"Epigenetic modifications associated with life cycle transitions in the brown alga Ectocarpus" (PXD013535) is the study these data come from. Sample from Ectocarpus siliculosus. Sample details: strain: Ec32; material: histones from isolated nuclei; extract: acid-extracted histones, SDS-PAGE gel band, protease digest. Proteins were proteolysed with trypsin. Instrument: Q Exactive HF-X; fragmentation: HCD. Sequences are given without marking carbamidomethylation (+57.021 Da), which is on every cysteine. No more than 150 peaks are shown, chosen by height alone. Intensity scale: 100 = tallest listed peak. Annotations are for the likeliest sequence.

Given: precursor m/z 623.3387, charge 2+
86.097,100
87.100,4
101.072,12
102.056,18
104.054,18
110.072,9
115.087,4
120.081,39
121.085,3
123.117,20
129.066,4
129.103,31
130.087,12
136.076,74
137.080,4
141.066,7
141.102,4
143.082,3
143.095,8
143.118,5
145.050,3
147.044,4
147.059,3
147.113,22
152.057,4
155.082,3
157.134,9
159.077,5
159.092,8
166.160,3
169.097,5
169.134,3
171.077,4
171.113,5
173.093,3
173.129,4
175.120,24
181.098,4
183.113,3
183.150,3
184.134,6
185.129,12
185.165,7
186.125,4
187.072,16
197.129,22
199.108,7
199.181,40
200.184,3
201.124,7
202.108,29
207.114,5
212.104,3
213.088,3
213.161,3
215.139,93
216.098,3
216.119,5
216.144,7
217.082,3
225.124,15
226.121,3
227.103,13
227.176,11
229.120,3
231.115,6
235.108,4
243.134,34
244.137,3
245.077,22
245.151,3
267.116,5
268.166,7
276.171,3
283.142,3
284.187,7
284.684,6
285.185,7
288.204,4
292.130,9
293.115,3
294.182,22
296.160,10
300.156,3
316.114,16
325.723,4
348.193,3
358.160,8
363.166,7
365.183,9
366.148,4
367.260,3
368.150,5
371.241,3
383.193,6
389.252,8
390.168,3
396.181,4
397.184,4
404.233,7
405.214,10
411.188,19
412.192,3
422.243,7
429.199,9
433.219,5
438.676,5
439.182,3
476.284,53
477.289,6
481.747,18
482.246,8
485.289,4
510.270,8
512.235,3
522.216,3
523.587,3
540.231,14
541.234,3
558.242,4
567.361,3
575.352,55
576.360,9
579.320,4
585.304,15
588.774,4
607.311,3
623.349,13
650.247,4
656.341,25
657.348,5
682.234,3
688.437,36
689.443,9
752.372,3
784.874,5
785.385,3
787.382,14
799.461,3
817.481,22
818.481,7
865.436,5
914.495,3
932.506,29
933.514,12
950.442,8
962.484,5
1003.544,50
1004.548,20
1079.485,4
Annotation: y1 +R = 175.120; y2 +I = 288.204; y3 +T = 389.252; y4 +S = 476.284; y5 +V = 575.352; y6 +L = 688.437; y7 +E = 817.481; y8 +D = 932.506; y9 +A = 1003.544; b2 +EL = 243.134; b4 +AD = 429.199; b5 +E = 558.242; y3-H2O = 371.241; y8-H2O = 914.495; b2-H2O = 225.124; b3-H2O = 296.160; b4-H2O = 411.188; b5-H2O = 540.231; a1 = 102.056; a2 = 215.139; LA-CO internal = 157.134; AD-CO internal = 159.077; LA internal = 185.129; LV-CO internal = 185.165; AD internal = 187.072; LV internal = 213.161; DE-CO internal = 217.082; DE internal = 245.077; LAD internal = 300.156; ADE internal = 316.114; DEL internal = 358.160; immonium L/I = 86.097; immonium L/I 13C = 87.100; a2 13C = 216.144; b2 13C = 244.137; b4-H2O 13C = 412.192; y4 13C = 477.289; b5-H2O 13C = 541.234; y5 13C = 576.360; y6 13C = 689.443; y7 13C = 818.481; y8 13C = 933.514; y9 13C = 1004.548
Peptide matches:
* ELADELVSTIR (confidence 99%)
Molecular formula: C53H92N14O20
Calculated mass: 1244.6612 Da
Share of listed intensity explained: 48%
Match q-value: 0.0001
Organism: Ectocarpus siliculosus
Neutral mass: 1244.663 Da
Residues whose order the peaks leave open: E1-L2